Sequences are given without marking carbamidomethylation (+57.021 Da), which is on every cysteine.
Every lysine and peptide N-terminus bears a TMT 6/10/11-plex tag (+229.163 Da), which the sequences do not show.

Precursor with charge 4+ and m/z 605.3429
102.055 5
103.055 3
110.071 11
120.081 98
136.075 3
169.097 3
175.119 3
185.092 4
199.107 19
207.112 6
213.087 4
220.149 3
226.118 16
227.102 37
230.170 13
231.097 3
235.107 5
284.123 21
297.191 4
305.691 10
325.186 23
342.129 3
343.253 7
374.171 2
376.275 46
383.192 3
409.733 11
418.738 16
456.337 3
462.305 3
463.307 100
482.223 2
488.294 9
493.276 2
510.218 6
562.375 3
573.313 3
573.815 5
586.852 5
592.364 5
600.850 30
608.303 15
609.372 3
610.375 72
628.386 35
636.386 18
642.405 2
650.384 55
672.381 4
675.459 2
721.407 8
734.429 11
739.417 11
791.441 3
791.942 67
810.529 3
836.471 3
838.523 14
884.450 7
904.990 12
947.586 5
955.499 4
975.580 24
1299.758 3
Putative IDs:
  LLGDPIHPQVPADPEFSK [very high, 99%]
PTMs: only the fixed ones; Explained intensity: 92%; Bond coverage: 13 of 17; Protein: Uncharacterized protein (DQK91_07170, A0A6P1ZM83); Location: 55-72; Residues whose order the peaks leave open: G3-D4, P5-I6, P8-Q9, P11-A12
Labelled peaks:
376.28	y1
463.31	y2
610.38	y3
305.69	y3++
739.42	y4
836.47	y5
418.74	y5++
343.25	b1
456.34	b2
628.39	b4
838.52	b6
975.58	b7
488.29	b7++
600.85	b9++
1299.76	b10
650.38	b10++
734.43	b12++
791.94	b13++
904.99	b15++
592.36	y3-H2O
721.41	y4-H2O
409.73	y5-H2O++
810.53	a6
947.59	a7
169.10	int PA
185.09	int DP-CO
199.11	int PE-CO
207.11	int FS-CO
213.09	int DP
226.12	int PQ
227.10	int PE
235.11	int FS
284.12	int PAD
325.19	int PQV
342.13	int DPE
374.17	int PEF
383.19	int LGDP
493.28	int PQVPA
510.22	int PADPE
573.31	int PIHPQ
608.30	int PQVPAD
672.38	int PIHPQV
102.06	E immonium
110.07	H immonium
120.08	F immonium
230.17	cleaved tag

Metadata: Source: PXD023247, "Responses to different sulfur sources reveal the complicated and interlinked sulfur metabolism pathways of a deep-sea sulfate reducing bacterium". The sample was sourced from Oceanidesulfovibrio marinus. Conditions of this sample: run type: fraction series; strain: CS1; material: cells. Cleavage enzyme: trypsin. Instrument = Q Exactive Plus; fragmentation = HCD.